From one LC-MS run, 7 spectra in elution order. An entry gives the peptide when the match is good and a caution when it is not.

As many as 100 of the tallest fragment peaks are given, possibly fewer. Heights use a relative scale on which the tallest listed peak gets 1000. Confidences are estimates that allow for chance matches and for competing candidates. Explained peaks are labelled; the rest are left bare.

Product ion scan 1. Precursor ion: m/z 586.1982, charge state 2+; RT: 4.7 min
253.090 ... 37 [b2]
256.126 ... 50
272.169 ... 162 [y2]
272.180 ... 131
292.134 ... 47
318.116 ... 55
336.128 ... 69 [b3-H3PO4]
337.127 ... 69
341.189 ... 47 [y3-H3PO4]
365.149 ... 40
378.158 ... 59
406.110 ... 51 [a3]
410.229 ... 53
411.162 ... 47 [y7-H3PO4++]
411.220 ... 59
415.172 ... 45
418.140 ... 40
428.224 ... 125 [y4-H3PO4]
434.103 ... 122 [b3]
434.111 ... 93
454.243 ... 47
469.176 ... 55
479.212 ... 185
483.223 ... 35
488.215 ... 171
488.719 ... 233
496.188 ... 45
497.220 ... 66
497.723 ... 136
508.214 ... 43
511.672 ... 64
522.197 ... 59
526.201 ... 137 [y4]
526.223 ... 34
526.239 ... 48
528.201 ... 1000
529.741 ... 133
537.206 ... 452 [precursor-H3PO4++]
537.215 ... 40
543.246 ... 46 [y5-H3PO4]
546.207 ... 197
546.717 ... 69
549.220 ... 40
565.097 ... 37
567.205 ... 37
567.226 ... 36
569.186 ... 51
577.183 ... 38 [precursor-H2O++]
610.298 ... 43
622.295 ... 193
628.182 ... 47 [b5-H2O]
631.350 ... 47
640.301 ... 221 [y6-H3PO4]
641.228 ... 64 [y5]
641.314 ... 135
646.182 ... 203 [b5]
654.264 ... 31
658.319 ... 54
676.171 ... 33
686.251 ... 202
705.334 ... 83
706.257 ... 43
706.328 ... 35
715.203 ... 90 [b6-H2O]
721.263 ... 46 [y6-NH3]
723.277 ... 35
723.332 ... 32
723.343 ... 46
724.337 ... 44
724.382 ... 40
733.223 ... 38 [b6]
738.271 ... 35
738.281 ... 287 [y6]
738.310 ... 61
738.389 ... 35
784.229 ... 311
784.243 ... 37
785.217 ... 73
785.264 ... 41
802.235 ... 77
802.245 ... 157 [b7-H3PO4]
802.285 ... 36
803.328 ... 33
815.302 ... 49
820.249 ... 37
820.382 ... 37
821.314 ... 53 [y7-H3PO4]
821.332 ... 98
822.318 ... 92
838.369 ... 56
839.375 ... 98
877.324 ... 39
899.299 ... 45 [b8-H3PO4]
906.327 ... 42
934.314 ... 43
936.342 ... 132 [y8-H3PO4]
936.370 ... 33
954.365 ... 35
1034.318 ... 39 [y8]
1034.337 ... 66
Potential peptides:
* HDT(ph)PDSS(ph)PR | 0.95
Modifications: phosphorylation on T3 and phosphorylation on S7; Organism: Homo sapiens

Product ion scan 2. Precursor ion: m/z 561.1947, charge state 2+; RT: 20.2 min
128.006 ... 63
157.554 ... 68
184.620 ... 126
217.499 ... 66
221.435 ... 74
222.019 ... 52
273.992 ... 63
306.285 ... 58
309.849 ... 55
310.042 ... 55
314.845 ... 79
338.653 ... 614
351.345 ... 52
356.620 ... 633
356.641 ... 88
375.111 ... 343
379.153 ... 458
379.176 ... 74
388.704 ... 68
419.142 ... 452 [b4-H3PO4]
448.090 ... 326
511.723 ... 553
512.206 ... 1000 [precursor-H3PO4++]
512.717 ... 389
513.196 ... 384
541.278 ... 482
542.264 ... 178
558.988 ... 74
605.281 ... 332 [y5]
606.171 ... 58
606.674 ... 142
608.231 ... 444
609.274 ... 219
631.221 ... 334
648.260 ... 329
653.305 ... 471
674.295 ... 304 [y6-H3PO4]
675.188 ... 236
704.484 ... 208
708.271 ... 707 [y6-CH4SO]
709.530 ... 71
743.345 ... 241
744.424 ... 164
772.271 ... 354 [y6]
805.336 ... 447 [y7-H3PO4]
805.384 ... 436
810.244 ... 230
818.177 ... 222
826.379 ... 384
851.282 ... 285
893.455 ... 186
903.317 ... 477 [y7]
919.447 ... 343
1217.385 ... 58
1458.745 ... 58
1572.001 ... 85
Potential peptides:
* SMMS(ph)PM(ox)ADR | 0.90
Modifications: phosphorylation on S4 and oxidation on M6; Organism: Homo sapiens

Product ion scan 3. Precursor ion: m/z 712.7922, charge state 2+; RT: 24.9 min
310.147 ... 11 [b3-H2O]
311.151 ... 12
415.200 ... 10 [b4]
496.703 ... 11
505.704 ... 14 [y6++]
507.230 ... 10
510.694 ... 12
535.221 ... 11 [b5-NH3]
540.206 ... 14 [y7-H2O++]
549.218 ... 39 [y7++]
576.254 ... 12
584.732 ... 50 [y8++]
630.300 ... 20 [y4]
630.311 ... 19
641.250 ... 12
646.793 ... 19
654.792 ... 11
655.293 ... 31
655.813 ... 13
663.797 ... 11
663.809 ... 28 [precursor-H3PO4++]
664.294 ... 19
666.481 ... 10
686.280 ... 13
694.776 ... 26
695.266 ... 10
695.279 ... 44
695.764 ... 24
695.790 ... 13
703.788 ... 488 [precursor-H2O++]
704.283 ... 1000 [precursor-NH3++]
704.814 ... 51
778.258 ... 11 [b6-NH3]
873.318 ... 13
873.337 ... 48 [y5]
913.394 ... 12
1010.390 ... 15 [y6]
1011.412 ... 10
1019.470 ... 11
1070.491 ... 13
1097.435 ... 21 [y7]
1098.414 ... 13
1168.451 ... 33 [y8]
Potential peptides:
* QQASHY(ph)LY(ph)VR | 0.99
Modifications: phosphorylation on Y6 and phosphorylation on Y8; Organism: Homo sapiens

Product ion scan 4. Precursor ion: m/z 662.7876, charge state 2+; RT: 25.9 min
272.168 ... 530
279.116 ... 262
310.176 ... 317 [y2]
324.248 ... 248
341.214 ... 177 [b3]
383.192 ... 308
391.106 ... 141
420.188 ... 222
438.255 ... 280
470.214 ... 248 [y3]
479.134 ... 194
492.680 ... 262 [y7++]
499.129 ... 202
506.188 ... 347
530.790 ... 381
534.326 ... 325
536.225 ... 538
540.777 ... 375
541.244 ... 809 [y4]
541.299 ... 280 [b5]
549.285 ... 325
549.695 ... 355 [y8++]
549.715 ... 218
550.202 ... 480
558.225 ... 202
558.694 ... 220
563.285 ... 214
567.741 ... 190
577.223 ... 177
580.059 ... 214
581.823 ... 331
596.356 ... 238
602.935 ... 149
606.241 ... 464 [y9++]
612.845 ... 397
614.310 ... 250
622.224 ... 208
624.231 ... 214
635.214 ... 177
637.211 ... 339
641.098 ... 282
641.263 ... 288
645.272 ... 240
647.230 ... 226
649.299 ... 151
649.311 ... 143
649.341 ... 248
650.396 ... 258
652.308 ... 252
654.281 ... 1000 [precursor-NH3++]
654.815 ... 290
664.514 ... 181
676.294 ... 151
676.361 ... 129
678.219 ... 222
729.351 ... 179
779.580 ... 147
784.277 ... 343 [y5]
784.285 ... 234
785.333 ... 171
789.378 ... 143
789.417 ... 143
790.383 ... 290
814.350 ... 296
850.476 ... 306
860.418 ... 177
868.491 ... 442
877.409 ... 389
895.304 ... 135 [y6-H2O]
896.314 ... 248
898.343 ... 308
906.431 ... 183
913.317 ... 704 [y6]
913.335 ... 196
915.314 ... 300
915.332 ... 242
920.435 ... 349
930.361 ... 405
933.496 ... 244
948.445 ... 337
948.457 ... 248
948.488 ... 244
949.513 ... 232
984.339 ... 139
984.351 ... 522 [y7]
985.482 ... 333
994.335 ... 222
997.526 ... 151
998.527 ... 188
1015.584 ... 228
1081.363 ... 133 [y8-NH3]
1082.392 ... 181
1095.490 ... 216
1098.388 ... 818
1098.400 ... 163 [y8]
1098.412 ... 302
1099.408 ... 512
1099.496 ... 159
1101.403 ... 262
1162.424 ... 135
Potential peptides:
* LINAEY(ph)AC(cam)YK | 0.99
Modifications: phosphorylation on Y6 and carbamidomethylation on C8; Organism: Homo sapiens

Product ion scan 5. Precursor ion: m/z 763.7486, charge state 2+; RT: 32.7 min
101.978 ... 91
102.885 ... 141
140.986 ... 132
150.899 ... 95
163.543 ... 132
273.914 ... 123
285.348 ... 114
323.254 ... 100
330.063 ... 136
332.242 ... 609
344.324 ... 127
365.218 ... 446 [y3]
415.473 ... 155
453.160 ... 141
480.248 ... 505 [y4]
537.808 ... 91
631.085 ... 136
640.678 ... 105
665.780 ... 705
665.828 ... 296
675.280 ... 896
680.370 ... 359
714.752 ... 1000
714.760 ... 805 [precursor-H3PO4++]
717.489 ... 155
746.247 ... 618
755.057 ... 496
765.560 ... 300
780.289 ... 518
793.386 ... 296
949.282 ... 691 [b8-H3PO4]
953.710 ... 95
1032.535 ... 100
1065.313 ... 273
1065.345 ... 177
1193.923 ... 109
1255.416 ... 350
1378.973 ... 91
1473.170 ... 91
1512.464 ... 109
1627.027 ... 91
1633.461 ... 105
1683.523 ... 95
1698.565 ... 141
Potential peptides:
* (pyro)-QHS(ph)S(ph)DSFDDAFK | 0.45
* (pyro)-QHS(ph)SDS(ph)FDDAFK | 0.10
* (pyro)-QHSS(ph)DS(ph)FDDAFK | 0.05
These differ only in where the modification sits.

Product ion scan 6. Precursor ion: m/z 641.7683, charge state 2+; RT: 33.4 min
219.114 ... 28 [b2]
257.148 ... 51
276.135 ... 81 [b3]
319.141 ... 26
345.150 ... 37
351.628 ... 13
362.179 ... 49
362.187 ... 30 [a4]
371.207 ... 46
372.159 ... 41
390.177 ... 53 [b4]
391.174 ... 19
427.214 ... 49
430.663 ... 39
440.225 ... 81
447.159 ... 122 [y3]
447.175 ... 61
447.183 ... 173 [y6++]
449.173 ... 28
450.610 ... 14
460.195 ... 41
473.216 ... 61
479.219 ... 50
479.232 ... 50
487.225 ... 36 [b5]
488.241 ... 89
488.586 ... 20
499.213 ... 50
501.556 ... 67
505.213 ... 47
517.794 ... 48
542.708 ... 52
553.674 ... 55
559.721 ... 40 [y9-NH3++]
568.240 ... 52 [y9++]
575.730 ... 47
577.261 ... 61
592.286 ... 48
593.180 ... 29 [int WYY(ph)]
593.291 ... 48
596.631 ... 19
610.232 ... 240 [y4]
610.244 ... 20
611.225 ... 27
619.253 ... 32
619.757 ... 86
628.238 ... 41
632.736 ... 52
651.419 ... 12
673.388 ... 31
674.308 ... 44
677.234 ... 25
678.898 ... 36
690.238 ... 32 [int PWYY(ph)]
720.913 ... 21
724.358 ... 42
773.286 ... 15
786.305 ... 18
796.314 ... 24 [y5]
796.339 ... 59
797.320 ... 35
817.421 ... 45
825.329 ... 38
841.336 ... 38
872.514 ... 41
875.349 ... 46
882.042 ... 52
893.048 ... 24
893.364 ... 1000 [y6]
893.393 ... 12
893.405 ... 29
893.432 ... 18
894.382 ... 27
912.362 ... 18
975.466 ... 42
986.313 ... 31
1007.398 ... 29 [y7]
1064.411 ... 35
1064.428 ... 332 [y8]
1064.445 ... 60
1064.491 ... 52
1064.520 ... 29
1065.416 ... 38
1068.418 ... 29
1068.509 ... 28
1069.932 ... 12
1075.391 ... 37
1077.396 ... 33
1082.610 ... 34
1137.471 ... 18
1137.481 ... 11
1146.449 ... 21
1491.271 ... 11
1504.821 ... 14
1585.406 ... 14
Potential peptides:
* FAGNPWYY(ph)GK | 0.95
* FAGNPWY(ph)YGK | 0.05
These differ only in where the modification sits.
Modifications: phosphorylation on Y8; Organism: Homo sapiens

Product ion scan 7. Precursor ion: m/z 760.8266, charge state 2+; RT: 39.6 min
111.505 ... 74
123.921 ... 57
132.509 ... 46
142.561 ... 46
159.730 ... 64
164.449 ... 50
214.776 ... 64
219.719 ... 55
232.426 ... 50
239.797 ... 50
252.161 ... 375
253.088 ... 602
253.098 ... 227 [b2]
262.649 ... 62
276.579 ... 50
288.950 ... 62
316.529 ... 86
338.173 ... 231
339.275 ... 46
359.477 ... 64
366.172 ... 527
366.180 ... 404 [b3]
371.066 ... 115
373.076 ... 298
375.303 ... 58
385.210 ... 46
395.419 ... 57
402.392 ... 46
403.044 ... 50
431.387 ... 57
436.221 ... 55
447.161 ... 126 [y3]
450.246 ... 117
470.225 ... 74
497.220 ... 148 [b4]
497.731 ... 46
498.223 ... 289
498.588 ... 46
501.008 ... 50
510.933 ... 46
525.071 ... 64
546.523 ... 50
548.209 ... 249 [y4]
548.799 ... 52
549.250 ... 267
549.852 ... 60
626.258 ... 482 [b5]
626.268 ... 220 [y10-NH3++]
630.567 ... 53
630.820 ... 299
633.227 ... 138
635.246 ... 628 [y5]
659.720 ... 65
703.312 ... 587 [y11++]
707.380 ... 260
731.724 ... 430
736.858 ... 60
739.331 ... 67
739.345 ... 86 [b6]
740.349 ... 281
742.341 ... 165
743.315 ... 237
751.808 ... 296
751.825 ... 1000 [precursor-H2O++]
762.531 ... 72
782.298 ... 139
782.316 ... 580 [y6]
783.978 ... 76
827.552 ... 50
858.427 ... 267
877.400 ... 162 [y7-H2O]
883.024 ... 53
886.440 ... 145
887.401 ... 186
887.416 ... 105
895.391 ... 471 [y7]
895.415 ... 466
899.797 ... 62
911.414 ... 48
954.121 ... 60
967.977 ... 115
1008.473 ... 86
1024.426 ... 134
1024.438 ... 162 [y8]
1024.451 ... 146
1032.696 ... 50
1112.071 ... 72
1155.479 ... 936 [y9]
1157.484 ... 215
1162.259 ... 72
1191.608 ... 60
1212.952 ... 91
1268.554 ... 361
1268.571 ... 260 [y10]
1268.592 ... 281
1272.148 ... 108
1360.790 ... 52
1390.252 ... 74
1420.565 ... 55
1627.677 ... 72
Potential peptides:
* DHIMEIFSTY(ph)GK | 0.99
Modifications: phosphorylation on Y10; Organism: Homo sapiens

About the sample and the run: The sample comes from Homo sapiens. Experimental condition: strain: HEK293T; material: cell lysate; extract: TiO2 phosphopeptide enrichment. Proteins were digested with trypsin.